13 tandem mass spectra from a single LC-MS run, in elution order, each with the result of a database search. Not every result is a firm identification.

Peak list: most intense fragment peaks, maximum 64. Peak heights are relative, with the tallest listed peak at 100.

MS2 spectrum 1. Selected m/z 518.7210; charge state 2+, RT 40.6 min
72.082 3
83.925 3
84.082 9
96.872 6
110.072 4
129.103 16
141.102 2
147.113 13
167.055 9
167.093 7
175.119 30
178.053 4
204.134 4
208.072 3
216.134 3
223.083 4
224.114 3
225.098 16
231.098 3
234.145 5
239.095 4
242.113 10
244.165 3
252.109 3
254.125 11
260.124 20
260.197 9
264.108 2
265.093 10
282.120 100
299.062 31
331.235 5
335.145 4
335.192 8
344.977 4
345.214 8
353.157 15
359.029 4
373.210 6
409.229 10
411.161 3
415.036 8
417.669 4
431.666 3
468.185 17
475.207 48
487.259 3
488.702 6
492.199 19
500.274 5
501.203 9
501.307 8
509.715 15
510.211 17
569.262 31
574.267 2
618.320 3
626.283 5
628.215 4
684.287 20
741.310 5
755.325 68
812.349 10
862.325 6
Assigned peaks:
| m/z | ion |
|---|---|
| 175.119 | y1 |
| 409.229 | y3 |
| 569.262 | y4 |
| 684.287 | y5 |
| 755.325 | y6 |
| 475.207 | y7^2+ |
| 282.120 | b2 |
| 353.157 | b3 |
| 468.185 | b4 |
| 628.215 | b5 |
| 862.325 | b7 |
| 431.666 | b7^2+ |
| 264.108 | b2-18 |
| 335.145 | b3-18 |
| 254.125 | a2 |
| 509.715 | precursor-18^2+ |
| 510.211 | precursor-17^2+ |
| 110.072 | immonium H |
Rank 1: SH[Carbamidomethyl]ADC[Carbamidomethyl]PHR (prob. 0.70)

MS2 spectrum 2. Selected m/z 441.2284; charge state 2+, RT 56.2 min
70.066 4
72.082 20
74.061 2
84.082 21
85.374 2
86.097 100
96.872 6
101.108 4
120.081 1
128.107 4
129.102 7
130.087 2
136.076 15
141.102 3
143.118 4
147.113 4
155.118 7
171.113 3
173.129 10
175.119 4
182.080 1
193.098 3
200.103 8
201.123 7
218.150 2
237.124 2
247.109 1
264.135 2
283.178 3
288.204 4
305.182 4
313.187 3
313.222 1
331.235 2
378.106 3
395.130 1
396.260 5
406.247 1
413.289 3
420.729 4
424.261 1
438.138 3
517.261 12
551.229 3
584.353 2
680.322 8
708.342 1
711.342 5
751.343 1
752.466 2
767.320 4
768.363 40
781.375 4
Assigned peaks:
| m/z | ion |
|---|---|
| 147.113 | y1 |
| 305.182 | y3 |
| 517.261 | y5 |
| 680.322 | y6 |
| 781.375 | y7 |
| 201.123 | b2 |
| 129.102 | y1-18 |
| 130.087 | y1-17 |
| 173.129 | a2 |
| 70.066 | immonium P |
| 72.082 | immonium V |
| 74.061 | immonium T |
| 84.082 | immonium K-17 |
| 101.108 | immonium K |
| 136.076 | immonium Y |
Rank 1: VTYPDGTK picked at isotope +1 (prob. 0.80)

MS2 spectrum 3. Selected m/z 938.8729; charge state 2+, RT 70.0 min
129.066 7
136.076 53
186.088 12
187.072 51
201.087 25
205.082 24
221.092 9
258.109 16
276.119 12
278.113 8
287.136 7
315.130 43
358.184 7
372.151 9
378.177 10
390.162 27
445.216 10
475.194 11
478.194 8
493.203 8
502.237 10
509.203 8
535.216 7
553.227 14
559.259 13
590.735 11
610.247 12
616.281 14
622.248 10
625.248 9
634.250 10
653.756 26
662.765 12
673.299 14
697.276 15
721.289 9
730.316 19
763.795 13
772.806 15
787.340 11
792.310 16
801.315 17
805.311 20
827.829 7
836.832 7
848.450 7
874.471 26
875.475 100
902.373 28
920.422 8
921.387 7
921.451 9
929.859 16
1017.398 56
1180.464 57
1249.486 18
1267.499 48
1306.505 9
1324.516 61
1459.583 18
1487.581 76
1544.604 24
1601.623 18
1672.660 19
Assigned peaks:
| m/z | ion |
|---|---|
| 205.082 | y2 |
| 276.119 | y3 |
| 390.162 | y5 |
| 553.227 | y6 |
| 610.247 | y7 |
| 697.276 | y8 |
| 358.184 | b3 |
| 445.216 | b4 |
| 502.237 | b5 |
| 559.259 | b6 |
| 616.281 | b7 |
| 673.299 | b8 |
| 787.340 | b10 |
| 902.373 | b11 |
| 1017.398 | b12 |
| 509.203 | b12^2+ |
| 1180.464 | b13 |
| 590.735 | b13^2+ |
| 1267.499 | b14 |
| 634.250 | b14^2+ |
| 1324.516 | b15 |
| 662.765 | b15^2+ |
| 1487.581 | b16 |
| 1544.604 | b17 |
| 772.806 | b17^2+ |
| 1601.623 | b18 |
| 801.315 | b18^2+ |
| 1672.660 | b19 |
| 836.832 | b19^2+ |
| 187.072 | y2-18 |
| 258.109 | y3-18 |
| 315.130 | y4-18 |
| 372.151 | y5-18 |
| 535.216 | y6-18 |
| 1249.486 | b14-18 |
| 625.248 | b14-18^2+ |
| 1306.505 | b15-18 |
| 653.756 | b15-18^2+ |
| 763.795 | b17-18^2+ |
| 792.310 | b18-18^2+ |
| 827.829 | b19-18^2+ |
| 1459.583 | a16 |
| 929.859 | precursor-18^2+ |
| 129.066 | internal GA |
| 186.088 | internal GGA |
| 201.087 | internal AE |
| 221.092 | internal GY |
| 278.113 | internal GYG |
| 136.076 | immonium Y |
Rank 1: [Carbamidomethyl]-RGSSGGGGGGDDYSGYGGAEG (prob. 0.60)

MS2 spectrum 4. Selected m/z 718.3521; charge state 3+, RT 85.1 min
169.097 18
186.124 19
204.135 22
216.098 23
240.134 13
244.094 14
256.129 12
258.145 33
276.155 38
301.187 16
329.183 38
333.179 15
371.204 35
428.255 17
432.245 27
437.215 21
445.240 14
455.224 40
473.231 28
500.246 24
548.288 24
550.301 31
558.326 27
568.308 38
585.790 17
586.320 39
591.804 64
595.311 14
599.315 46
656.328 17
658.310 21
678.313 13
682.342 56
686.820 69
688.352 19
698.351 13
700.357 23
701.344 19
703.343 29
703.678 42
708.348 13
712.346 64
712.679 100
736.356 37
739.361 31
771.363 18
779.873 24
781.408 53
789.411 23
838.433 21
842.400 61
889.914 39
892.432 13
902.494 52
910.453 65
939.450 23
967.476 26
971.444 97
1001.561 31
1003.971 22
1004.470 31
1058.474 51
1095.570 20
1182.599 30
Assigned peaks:
| m/z | ion |
|---|---|
| 276.155 | y2 |
| 432.245 | y4 |
| 595.311 | y5 |
| 682.342 | y6 |
| 781.408 | y7 |
| 910.453 | y8 |
| 1095.570 | y9 |
| 548.288 | y9^2+ |
| 1182.599 | y10 |
| 591.804 | y10^2+ |
| 656.328 | y11^2+ |
| 371.204 | b3 |
| 500.246 | b4 |
| 599.315 | b5 |
| 842.400 | b7 |
| 971.444 | b8 |
| 1058.474 | b9 |
| 686.820 | b11^2+ |
| 736.356 | b12^2+ |
| 779.873 | b13^2+ |
| 889.914 | b15^2+ |
| 939.450 | b16^2+ |
| 1003.971 | b17^2+ |
| 258.145 | y2-18 |
| 678.313 | b11-17^2+ |
| 771.363 | b13-17^2+ |
| 712.346 | precursor-18^3+ |
| 712.679 | precursor-17^3+ |
| 216.098 | internal NE-28 |
| 244.094 | internal NE |
| 1004.470 | b17^2+ isotope |
Rank 1: RVDEVNEESK[Carbamidomethyl]EVSYGVEK (prob. 0.70)

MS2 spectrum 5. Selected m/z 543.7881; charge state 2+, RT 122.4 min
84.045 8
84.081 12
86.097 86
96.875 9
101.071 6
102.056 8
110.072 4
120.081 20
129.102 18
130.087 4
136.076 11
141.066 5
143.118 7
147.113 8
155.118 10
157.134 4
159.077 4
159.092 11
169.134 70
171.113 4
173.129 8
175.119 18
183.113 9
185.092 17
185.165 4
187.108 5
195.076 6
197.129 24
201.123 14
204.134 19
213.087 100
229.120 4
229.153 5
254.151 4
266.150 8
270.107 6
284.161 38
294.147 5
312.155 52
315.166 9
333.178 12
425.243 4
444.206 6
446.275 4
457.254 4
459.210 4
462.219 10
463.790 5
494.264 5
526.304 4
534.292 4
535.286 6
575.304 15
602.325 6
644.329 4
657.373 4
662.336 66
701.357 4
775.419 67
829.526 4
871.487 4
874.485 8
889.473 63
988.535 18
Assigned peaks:
| m/z | ion |
|---|---|
| 147.113 | y1 |
| 204.134 | y2 |
| 333.178 | y3 |
| 462.219 | y4 |
| 575.304 | y5 |
| 662.336 | y6 |
| 775.419 | y7 |
| 874.485 | y8 |
| 213.087 | b2 |
| 312.155 | b3 |
| 425.243 | b4 |
| 129.102 | y1-18 |
| 130.087 | y1-17 |
| 187.108 | y2-17 |
| 315.166 | y3-18 |
| 444.206 | y4-18 |
| 644.329 | y6-18 |
| 457.254 | y9-18^2+ |
| 195.076 | b2-18 |
| 294.147 | b3-18 |
| 494.264 | b5-18 |
| 185.092 | a2 |
| 284.161 | a3 |
| 173.129 | internal IS-28 |
| 183.113 | internal IS-18 |
| 201.123 | internal IS |
| 459.210 | internal SLEE |
| 84.045 | immonium E-18 |
| 84.081 | immonium K-17 |
| 86.097 | immonium L/I |
| 102.056 | immonium E |
Rank 1: [Delta:H(2)C(2)]-EGVISLEEGK (prob. 0.85)

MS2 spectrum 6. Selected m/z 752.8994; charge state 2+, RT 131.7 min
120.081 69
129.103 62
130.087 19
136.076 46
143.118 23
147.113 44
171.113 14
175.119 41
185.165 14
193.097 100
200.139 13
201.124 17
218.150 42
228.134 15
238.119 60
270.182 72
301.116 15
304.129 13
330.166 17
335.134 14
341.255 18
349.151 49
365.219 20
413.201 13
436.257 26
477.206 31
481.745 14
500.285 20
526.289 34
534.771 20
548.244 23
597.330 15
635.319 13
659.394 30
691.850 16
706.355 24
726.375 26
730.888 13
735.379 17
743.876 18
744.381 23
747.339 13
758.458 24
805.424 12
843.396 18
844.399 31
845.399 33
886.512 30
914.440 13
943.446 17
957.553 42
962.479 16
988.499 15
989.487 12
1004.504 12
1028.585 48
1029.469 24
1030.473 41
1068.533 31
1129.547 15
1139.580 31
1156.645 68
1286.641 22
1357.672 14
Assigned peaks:
| m/z | ion |
|---|---|
| 147.113 | y1 |
| 218.150 | y2 |
| 365.219 | y3 |
| 436.257 | y4 |
| 1004.504 | y9 |
| 500.285 | b4 |
| 597.330 | b5 |
| 726.375 | b6 |
| 1068.533 | b9 |
| 534.771 | b9^2+ |
| 1139.580 | b10 |
| 1286.641 | b11 |
| 1357.672 | b12 |
| 129.103 | y1-18 |
| 130.087 | y1-17 |
| 200.139 | y2-18 |
| 201.124 | y2-17 |
| 743.876 | precursor-17^2+ |
| 301.116 | internal NDA |
| 120.081 | immonium F |
| 744.381 | precursor-17^2+ isotope |
Rank 1: TRELPELNDAFAK picked at isotope +1 (prob. 0.90)

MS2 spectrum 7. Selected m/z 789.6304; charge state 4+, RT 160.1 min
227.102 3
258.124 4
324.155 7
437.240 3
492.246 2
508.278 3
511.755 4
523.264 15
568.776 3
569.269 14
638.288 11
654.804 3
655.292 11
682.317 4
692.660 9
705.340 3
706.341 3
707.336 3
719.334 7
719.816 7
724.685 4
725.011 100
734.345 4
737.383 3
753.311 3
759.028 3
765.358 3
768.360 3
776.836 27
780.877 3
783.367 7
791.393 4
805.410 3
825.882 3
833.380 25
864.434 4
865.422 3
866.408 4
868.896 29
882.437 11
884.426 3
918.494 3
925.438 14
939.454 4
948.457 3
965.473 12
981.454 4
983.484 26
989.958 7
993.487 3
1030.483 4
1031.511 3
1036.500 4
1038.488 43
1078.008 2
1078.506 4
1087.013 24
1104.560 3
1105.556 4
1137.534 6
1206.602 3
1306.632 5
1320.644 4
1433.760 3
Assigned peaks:
| m/z | ion |
|---|---|
| 523.264 | y4 |
| 638.288 | y5 |
| 753.311 | y6 |
| 866.408 | y7 |
| 511.755 | y8^2+ |
| 1137.534 | y9 |
| 569.269 | y9^2+ |
| 655.292 | y11^2+ |
| 719.816 | y12^2+ |
| 776.836 | y13^2+ |
| 833.380 | y14^2+ |
| 868.896 | y15^2+ |
| 925.438 | y16^2+ |
| 989.958 | y17^2+ |
| 1038.488 | y18^2+ |
| 692.660 | y18^3+ |
| 1087.013 | y19^2+ |
| 725.011 | y19^3+ |
| 682.317 | b5 |
| 783.367 | b6 |
| 882.437 | b7 |
| 983.484 | b8 |
| 492.246 | b8^2+ |
| 1306.632 | b11 |
| 981.454 | y17-17^2+ |
| 1078.008 | y19-18^2+ |
| 1078.506 | y19-17^2+ |
| 765.358 | b6-18 |
| 864.434 | b7-18 |
| 965.473 | b8-18 |
| 227.102 | internal PE |
| 324.155 | internal PPE |
| 437.240 | internal PPEI |
| 508.278 | internal PPEIA |
Rank 1: YKENFTVTPPEIALNEGDDRIN[Deamidated]DGQYR (prob. 0.98)

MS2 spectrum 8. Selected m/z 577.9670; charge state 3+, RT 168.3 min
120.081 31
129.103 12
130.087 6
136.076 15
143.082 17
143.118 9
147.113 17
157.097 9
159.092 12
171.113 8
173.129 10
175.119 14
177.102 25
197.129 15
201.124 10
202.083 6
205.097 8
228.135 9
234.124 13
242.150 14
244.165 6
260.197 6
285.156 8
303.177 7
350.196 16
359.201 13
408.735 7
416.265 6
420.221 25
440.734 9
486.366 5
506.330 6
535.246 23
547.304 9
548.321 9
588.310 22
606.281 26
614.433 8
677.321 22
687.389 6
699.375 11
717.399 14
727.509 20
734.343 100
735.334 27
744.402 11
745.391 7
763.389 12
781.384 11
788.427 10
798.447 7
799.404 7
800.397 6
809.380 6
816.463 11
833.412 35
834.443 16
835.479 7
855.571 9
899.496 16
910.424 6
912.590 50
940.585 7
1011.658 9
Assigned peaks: no assignments
Rank 1: no reliable match

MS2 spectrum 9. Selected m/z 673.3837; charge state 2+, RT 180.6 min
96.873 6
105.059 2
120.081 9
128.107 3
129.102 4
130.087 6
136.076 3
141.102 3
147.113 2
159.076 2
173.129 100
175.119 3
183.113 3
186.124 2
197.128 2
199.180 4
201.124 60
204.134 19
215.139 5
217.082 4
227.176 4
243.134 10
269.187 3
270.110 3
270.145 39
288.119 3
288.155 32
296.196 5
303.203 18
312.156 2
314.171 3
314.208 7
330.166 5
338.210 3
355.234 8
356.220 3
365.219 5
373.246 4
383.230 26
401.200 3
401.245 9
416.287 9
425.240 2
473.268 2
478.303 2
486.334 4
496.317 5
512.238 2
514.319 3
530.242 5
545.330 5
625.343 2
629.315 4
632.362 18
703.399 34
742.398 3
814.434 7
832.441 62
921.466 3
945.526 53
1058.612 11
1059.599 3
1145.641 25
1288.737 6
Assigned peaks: no assignments
Rank 1: no peptide assigned

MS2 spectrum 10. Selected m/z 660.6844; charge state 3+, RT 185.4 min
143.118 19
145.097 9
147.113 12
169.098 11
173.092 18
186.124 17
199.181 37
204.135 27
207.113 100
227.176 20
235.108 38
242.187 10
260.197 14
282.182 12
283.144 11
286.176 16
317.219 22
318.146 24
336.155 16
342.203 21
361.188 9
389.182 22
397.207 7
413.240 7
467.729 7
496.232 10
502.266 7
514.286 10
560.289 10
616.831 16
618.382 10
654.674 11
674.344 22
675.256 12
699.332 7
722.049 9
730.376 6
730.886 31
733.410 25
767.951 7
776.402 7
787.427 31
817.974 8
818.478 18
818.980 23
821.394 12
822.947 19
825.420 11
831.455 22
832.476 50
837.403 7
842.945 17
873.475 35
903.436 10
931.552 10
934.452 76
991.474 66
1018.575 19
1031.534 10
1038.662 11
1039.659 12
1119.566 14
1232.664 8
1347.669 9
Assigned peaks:
| m/z | ion |
|---|---|
| 147.113 | y1 |
| 260.197 | y2 |
| 837.403 | y7 |
| 934.452 | y8 |
| 467.729 | y8^2+ |
| 1119.566 | y9 |
| 560.289 | y9^2+ |
| 1232.664 | y10 |
| 616.831 | y10^2+ |
| 1347.669 | y11 |
| 674.344 | y11^2+ |
| 730.886 | y12^2+ |
| 787.427 | y13^2+ |
| 822.947 | y14^2+ |
| 873.475 | y15^2+ |
| 235.108 | b2 |
| 336.155 | b3 |
| 242.187 | y2-18 |
| 318.146 | b3-18 |
| 389.182 | b4-18 |
| 502.266 | b5-18 |
| 730.376 | b7-18 |
| 207.113 | a2 |
| 654.674 | precursor-18^3+ |
| 145.097 | internal TA-28 |
| 173.092 | internal TA |
| 199.181 | internal LL-28 |
| 227.176 | internal LL |
| 286.176 | internal TAL |
| 342.203 | internal LLD |
| 413.240 | internal ALLD |
Rank 1: AYTALLDLK[Carbamidomethyl]PGDEFEIK (prob. 0.60); else AYTALLDLKPGDEFEIK[Carbamidomethyl] (prob. 0.10)
Too few site-determining ions to place the modification firmly.

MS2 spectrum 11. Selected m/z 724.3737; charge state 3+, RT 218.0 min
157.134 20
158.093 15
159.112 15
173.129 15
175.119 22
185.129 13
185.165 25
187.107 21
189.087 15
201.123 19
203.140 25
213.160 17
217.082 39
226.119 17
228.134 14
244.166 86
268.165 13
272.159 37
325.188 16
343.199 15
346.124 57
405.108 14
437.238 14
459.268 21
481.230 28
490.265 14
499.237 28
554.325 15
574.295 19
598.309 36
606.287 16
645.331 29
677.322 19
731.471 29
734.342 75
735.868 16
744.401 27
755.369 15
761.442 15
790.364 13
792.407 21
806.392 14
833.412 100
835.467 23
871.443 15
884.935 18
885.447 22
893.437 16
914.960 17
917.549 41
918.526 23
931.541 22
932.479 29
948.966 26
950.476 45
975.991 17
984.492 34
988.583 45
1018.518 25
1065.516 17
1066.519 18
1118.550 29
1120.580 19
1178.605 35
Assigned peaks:
| m/z | ion |
|---|---|
| 203.140 | y2 |
| 187.107 | b2 |
| 343.199 | b4 |
| 835.467 | b8 |
| 950.476 | b9 |
| 1065.516 | b10 |
| 1178.605 | b11 |
| 884.935 | b16^2+ |
| 948.966 | b17^2+ |
| 984.492 | b18^2+ |
| 185.129 | y2-18 |
| 268.165 | b3-18 |
| 325.188 | b4-18 |
| 932.479 | b9-18 |
| 645.331 | b12-17^2+ |
| 975.991 | b18-17^2+ |
| 159.112 | a2 |
| 1066.519 | b10 isotope |
Rank 1: VSVGLEHIDDIKADFEQALA picked at isotope +1 (prob. 0.90)

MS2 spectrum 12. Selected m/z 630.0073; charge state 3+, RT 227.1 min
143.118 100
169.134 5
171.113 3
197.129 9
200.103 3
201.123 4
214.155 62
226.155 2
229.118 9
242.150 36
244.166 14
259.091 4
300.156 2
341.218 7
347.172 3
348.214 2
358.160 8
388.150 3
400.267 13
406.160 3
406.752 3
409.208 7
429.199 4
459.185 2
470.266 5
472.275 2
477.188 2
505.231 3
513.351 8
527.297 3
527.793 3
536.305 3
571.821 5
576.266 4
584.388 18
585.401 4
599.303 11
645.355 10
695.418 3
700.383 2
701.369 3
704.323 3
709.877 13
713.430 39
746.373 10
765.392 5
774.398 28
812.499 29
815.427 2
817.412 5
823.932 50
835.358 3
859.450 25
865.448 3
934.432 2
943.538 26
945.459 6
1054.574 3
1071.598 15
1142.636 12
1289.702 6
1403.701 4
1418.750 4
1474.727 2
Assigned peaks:
| m/z | ion |
|---|---|
| 244.166 | y2 |
| 400.267 | y3 |
| 513.351 | y4 |
| 584.388 | y5 |
| 713.430 | y6 |
| 812.499 | y7 |
| 406.752 | y7^2+ |
| 943.538 | y8 |
| 472.275 | y8^2+ |
| 1071.598 | y9 |
| 536.305 | y9^2+ |
| 1142.636 | y10 |
| 571.821 | y10^2+ |
| 1289.702 | y11 |
| 645.355 | y11^2+ |
| 1418.750 | y12 |
| 709.877 | y12^2+ |
| 774.398 | y13^2+ |
| 823.932 | y14^2+ |
| 859.450 | y15^2+ |
| 171.113 | b1 |
| 242.150 | b2 |
| 341.218 | b3 |
| 470.266 | b4 |
| 599.303 | b5 |
| 746.373 | b6 |
| 817.412 | b7 |
| 945.459 | b8 |
| 226.155 | y2-18 |
| 695.418 | y6-18 |
| 348.214 | y6-18^2+ |
| 1054.574 | y9-17 |
| 527.297 | y9-18^2+ |
| 527.793 | y9-17^2+ |
| 701.369 | y12-17^2+ |
| 765.392 | y13-18^2+ |
| 815.427 | y14-17^2+ |
| 143.118 | a1 |
| 214.155 | a2 |
| 200.103 | internal AQ |
| 201.123 | internal VE-28 |
| 229.118 | internal VE |
| 259.091 | internal EE |
| 300.156 | internal AVE |
| 347.172 | internal FAQ |
| 358.160 | internal VEE |
| 388.150 | internal EEF-18 |
| 406.160 | internal EEF |
| 429.199 | internal AVEE |
| 505.231 | internal VEEF |
Rank 1: [Carbamidomethyl]-LAVEEFAQMVEALRPK (prob. 0.85)

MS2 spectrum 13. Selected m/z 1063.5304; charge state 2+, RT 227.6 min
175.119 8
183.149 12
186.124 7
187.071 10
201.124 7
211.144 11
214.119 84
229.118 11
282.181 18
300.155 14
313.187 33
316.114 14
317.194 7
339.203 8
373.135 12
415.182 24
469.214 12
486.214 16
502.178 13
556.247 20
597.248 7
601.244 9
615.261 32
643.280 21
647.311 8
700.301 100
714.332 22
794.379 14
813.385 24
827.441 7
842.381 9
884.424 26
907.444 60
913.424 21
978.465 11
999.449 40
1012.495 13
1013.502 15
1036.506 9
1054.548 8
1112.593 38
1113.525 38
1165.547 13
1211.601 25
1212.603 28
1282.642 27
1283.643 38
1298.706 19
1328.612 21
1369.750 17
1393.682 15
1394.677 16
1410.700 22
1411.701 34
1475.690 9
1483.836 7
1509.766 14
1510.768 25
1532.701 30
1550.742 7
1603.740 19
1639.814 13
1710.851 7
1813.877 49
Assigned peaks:
| m/z | ion |
|---|---|
| 175.119 | y1 |
| 317.194 | y3 |
| 647.311 | y6 |
| 794.379 | y7 |
| 1036.506 | y9 |
| 1165.547 | y10 |
| 1328.612 | y11 |
| 1475.690 | y12 |
| 1532.701 | y13 |
| 1603.740 | y14 |
| 1813.877 | y16 |
| 907.444 | y16^2+ |
| 214.119 | b2 |
| 313.187 | b3 |
| 186.124 | a2 |
| 282.181 | internal PLA |
| 339.203 | internal PLAG |
Rank 1: [Carbamidomethyl]-VGVPLAGFYEEIFNTDAAR (prob. 0.70)

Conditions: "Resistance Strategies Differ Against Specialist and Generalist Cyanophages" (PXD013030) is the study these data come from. Sample conditions: organism: Synechococcus; treatment: cyanophage infection. Proteins were cut into peptides with trypsin. Acquired on Q Exactive with HCD.